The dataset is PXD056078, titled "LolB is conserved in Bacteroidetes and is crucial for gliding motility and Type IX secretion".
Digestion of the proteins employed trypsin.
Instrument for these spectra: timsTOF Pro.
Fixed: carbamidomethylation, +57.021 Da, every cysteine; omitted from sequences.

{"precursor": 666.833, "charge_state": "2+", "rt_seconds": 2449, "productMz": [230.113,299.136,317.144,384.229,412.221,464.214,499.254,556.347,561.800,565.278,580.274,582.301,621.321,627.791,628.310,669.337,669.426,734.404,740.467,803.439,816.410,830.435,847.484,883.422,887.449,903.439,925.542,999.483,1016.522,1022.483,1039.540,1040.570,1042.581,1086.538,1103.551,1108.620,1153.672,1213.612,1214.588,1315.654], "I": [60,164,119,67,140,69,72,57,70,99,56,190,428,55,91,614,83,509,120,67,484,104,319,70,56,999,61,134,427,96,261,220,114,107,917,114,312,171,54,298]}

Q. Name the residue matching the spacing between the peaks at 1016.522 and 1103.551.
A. Taking the difference yields 87.029, in agreement with serine (S), residue mass 87.032.

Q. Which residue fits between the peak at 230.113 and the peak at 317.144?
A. The distance between the peaks is 87.031, which fits the residue mass of serine (S), 87.032.

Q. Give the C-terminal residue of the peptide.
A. Residue: arginine (R).

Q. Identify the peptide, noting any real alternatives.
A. TQSLSFSPFYR
Estimated probability: 0.99

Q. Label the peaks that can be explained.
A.
230.113 b2+
299.136 b3-H2O+
317.144 b3+
412.221 b4-H2O+
499.254 b5-H2O+
565.278 y4-NH3+
582.301 y4+
669.337 y5+
816.410 y6+
903.439 y7+
999.483 y8-NH3+
1016.522 y8+
1086.538 y9-NH3+
1103.551 y9+
1213.612 y10-H2O+
1214.588 y10-NH3+

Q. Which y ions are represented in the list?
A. y4, y5, y6, y7, y8 and y9.

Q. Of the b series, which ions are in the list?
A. b2 and b3.

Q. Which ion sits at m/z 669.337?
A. That's y5+ at m/z 669.337, in other words the last 5 residues (SPFYR), charge 1+.